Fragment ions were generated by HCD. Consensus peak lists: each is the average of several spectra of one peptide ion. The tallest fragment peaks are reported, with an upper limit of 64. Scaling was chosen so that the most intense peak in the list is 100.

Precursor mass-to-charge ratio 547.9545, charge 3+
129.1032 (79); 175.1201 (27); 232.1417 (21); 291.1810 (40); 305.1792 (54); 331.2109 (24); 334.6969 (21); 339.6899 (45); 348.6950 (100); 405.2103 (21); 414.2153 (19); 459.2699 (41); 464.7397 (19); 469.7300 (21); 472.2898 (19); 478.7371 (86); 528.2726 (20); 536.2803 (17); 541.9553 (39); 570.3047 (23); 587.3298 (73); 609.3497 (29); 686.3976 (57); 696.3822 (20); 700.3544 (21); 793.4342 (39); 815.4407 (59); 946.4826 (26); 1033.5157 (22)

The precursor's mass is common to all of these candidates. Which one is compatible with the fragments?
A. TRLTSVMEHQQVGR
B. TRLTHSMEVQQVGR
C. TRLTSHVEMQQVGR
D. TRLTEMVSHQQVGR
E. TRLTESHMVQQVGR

B, peptide TRLTHSMEVQQVGR.

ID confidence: 99%
Labelled peaks: 175.1201 y1+, 232.1417 y2+, 305.1792 b5++, 331.2109 y3+, 339.6899 b6-H2O++, 348.6950 b6++, 405.2103 b7-H2O++, 414.2153 b7++, 459.2699 y4+, 464.7397 y8-H2O++, 469.7300 b8-H2O++, 472.2898 b4+, 478.7371 b8++, 528.2726 b9++, 541.9553 precursor-H2O+++, 570.3047 y5-NH3+, 587.3298 y5+, 609.3497 b5+, 686.3976 y6+, 696.3822 b6+, 815.4407 y7+, 946.4826 y8+, 1033.5157 y9+